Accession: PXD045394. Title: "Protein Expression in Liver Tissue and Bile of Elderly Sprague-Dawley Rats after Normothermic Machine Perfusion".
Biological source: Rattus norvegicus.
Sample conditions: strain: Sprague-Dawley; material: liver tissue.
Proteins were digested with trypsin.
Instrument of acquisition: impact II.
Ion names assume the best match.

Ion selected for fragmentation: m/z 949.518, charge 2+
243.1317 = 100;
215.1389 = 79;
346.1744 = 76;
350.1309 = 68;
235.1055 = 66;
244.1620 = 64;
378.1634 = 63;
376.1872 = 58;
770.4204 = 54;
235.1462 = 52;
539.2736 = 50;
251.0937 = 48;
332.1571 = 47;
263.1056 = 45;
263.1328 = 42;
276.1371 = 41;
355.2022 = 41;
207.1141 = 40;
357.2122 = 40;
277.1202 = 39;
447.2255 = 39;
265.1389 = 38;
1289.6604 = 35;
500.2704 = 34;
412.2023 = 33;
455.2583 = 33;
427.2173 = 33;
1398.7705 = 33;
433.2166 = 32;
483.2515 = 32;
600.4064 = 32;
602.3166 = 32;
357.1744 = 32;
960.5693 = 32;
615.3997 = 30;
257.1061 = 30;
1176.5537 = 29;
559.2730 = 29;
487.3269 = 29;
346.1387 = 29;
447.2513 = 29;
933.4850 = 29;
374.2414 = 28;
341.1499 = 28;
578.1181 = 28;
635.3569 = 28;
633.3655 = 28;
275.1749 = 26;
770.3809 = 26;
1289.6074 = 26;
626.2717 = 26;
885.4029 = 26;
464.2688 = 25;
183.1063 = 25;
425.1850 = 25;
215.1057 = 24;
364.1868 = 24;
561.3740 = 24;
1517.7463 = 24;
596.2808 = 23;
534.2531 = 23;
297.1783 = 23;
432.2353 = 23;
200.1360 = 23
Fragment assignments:
374.2414  y(3) +NLK
487.3269  y(4) +I
600.4064  y(5) +L
960.5693  y(8) +FNV
1398.7705  y(12)
243.1317  b(2) +LE
500.2704  b(5) +TGV
357.2122  y(3)-NH3
215.1389  a(2)
Possible peptides:
* LETGVFGAYFNVLINLK: more likely than not